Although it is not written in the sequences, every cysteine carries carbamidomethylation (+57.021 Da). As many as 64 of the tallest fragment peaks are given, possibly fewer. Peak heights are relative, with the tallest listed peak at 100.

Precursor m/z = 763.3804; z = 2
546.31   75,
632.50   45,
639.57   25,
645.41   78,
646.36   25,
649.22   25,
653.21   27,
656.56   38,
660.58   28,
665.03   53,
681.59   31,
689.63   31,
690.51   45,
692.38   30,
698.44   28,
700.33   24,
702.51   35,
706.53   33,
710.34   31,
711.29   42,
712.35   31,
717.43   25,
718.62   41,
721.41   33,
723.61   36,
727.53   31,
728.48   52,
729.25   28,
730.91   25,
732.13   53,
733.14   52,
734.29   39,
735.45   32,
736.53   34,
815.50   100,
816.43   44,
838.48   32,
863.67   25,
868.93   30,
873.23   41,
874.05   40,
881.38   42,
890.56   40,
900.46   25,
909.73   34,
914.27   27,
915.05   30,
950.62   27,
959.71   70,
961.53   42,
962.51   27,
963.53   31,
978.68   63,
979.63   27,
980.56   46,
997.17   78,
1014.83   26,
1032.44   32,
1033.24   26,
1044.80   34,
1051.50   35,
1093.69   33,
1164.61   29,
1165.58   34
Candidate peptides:
1. FDVADYGIVGDLNK (low)
2. FDVADYGLVGDLNK (low)
Annotated peaks (first sequence): [(546.31, "y_5"), (632.50, "y_12²⁺"), (645.41, "y_6"), (646.36, "y_6 M+1"), (711.29, "b_6"), (815.50, "y_8"), (816.43, "y_8 M+1"), (881.38, "b_8"), (978.68, "y_9"), (979.63, "y_9 M+1"), (980.56, "b_9"), (1093.69, "y_10"), (1164.61, "y_11")]

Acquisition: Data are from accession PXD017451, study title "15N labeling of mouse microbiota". Proteolysis was carried out with trypsin. MS instrument: LTQ Orbitrap Elite | fragmentation: CID. Fragment m/z values are accurate only to about 0.5.